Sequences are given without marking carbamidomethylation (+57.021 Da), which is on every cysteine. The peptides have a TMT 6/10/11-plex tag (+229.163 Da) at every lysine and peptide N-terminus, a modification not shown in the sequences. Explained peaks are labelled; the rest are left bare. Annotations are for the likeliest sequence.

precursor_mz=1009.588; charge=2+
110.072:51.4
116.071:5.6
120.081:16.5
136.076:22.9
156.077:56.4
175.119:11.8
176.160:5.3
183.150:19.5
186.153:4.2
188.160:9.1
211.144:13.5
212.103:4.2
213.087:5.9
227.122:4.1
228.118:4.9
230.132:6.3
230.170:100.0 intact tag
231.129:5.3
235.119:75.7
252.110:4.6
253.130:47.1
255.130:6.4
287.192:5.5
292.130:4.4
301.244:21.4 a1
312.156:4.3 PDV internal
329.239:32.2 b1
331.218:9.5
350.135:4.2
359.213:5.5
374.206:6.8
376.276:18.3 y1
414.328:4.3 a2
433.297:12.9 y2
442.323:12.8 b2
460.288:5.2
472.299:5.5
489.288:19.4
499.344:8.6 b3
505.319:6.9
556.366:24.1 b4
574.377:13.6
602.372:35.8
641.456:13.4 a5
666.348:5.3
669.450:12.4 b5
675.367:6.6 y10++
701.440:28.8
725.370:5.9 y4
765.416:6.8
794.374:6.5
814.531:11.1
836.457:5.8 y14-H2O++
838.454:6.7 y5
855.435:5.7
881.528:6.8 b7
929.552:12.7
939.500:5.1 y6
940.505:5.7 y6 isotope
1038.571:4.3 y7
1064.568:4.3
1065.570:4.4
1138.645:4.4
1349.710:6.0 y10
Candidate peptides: {"VIGGLPDVVTIM(diox)EGK": "90%"}
Calculated monoisotopic mass: 2017.1535 Da
Share of listed intensity explained: 35%
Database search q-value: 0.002

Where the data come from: Sample: Mus musculus. Sample conditions: strain: C57BL/6 background; material: tibialis anterior muscle; health: mixed: healthy and Duchenne muscular dystrophy models; time: 80 weeks of age; multiplexed genotypes: wild type, mdx, mdx52 (3 mice each); fraction: IEF fraction 47. The enzyme used for digestion was trypsin. Mass spectrometer Q Exactive, fragmentation HCD.